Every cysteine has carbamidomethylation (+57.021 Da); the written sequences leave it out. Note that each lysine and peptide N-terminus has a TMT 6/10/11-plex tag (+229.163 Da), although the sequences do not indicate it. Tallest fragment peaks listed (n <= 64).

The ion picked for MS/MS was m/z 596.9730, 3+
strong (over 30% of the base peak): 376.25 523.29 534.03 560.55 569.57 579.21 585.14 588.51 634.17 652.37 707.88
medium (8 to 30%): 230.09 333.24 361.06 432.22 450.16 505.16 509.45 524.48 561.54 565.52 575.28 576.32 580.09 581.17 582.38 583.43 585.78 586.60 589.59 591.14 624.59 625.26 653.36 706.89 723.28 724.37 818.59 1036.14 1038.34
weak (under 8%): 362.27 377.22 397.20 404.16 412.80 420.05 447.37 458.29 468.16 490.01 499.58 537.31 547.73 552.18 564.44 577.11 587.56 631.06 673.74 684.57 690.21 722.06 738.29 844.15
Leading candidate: DFTEDQTAEFK
Confidence: very strong, 99%
Alternative assignments: nothing close
Calculated mass: 1787.8983 Da; Share of listed intensity explained: 39%; Backbone bonds with an ion: 5 of 10; From protein: Myosin light polypeptide 6 (Myl6, Q60605); Organism: Mus musculus; Measured neutral mass: 1787.897 Da; Termini: one end was not made by the enzyme
Matched peaks:
mz,ion
560.55,b(8)-H2O++
634.17,b(9)++
376.25,y(1)
523.29,y(2)
569.57,b(8)++
652.37,y(3)
534.03,b(7)++
575.28,b(3)-H2O
591.14,precursor-H2O+++
723.28,y(4) or y(10)++
377.22,y(1) 13C
412.80,y(5)++

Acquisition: The sample was taken from Mus musculus. The sample: material: jejunal tissue. Protease used: trypsin. Instrument used: Orbitrap Fusion Lumos. Fragmentation used: CID. Expect fragment mass errors of up to 0.5 m/z.